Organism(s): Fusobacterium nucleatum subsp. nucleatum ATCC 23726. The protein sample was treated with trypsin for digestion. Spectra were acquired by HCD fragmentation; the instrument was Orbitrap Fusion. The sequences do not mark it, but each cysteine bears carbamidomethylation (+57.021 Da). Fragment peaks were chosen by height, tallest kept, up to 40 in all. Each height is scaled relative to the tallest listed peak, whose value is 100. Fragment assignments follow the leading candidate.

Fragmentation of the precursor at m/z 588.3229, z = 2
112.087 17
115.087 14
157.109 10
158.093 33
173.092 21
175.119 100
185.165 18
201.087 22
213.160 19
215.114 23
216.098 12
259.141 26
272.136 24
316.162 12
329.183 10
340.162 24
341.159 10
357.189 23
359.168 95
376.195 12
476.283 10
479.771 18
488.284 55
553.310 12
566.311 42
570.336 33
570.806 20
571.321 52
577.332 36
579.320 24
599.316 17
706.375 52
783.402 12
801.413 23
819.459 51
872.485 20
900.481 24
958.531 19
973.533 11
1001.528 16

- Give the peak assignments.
  175.12 y1 | 476.28 y4 | 577.33 y5 | 706.38 y6 | 819.46 y7 | 488.28 y8++ | 201.09 b2 | 357.19 b3 | 599.32 b5 | 801.41 b7 | 900.48 b8 | 1001.53 b9 | 157.11 y1-H2O | 158.09 y1-NH3 | 259.14 y2-NH3 | 958.53 y8-NH3 | 479.77 y8-NH3++ | 340.16 b3-NH3 | 783.40 b7-H2O | 173.09 a2 | 571.32 a5 | 872.49 a8 | 973.53 a9 | 579.32 prec-H2O++ | 112.09 imm R-NH3

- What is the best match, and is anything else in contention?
  AERIETTVTR
Chance of being right: 99%
Alternative assignments: none